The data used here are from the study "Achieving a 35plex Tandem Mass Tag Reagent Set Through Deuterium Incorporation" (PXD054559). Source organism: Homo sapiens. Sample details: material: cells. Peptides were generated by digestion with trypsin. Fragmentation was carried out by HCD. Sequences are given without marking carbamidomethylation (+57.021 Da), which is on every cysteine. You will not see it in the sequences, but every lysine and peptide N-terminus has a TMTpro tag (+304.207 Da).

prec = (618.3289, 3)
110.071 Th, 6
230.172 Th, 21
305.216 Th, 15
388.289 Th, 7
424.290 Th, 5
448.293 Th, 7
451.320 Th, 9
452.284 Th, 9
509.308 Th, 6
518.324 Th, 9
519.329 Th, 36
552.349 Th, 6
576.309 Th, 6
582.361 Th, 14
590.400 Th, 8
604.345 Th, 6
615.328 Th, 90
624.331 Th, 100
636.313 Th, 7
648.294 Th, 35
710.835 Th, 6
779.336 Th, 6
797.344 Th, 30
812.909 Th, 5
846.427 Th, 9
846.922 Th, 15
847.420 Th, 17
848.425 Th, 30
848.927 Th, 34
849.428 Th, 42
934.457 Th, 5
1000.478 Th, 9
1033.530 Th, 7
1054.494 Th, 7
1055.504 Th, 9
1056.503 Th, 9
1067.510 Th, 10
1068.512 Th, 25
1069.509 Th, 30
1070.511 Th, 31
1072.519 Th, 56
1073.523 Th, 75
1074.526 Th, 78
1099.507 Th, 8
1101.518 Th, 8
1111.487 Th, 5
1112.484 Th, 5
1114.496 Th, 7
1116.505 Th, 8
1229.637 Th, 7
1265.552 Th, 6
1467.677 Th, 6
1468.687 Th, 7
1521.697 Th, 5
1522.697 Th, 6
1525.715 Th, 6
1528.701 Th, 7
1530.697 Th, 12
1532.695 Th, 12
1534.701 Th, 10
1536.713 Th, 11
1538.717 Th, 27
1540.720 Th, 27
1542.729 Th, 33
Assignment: FGDPVVQSDMK with a sodium ion in place of a proton (+21.982 Da) (unlocalised)
Match probability: 0.90
Runners-up: none
Organism: Homo sapiens; Precursor neutral mass: 1851.965 Da
Explained peaks: 305.216 = cleaved tag; 424.290 = a1; 451.320 = y1; 452.284 = b1; 509.308 = b2; 582.361 = y2; 615.328 = y8^2+; 624.331 = b3; 648.294 = int(PVVQSD[+21.9819]); 934.457 = y5; 1033.530 = y6; 1229.637 = y8